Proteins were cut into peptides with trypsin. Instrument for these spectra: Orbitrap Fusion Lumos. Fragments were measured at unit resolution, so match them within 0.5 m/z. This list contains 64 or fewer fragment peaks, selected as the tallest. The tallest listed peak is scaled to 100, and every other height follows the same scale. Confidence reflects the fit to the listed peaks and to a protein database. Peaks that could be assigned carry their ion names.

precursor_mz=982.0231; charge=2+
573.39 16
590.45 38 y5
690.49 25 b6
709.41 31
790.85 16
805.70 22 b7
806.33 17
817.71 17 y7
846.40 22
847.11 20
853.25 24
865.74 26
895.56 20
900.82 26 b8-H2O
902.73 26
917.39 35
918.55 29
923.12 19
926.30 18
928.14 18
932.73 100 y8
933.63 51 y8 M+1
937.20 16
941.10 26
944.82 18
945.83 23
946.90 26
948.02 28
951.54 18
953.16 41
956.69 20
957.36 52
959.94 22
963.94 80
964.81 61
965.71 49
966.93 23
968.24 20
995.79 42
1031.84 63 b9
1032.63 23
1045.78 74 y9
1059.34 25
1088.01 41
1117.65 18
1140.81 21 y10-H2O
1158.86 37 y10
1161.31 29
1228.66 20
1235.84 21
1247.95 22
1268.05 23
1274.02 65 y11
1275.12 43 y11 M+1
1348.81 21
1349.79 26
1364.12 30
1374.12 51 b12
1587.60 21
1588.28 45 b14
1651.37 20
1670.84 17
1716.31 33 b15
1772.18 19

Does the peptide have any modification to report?
No, none to report.

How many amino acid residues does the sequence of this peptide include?
It has 17 residues.

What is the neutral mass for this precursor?
1962.032 Da, obtained as 2 × (m/z − 1.00728).

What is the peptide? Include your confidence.
- VSYVQLDLLDQVDVQTK	high

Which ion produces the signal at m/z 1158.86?
The ion at m/z 1158.86 is y10, corresponding to the last 10 residues (LLDQVDVQTK), charge 1+.